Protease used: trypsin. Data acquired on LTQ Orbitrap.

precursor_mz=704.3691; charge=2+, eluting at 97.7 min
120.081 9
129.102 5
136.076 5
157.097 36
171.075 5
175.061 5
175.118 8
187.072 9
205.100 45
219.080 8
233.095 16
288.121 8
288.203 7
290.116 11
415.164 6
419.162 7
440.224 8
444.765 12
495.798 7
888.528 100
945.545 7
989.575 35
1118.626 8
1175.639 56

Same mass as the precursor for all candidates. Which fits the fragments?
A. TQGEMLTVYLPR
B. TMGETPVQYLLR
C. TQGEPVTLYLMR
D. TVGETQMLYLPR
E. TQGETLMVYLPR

Which one? B, TMGETPVQYLLR.

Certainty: 0.99
Peak assignments:
136.08: immonium Y
175.12: y1+
187.07: GE internal
205.10: a2+
233.10: b2+
288.12: GET internal
288.20: y2+
290.12: b3+
419.16: b4+
444.77: y7++
888.53: y7+
989.58: y8+
1118.63: y9+
1175.64: y10+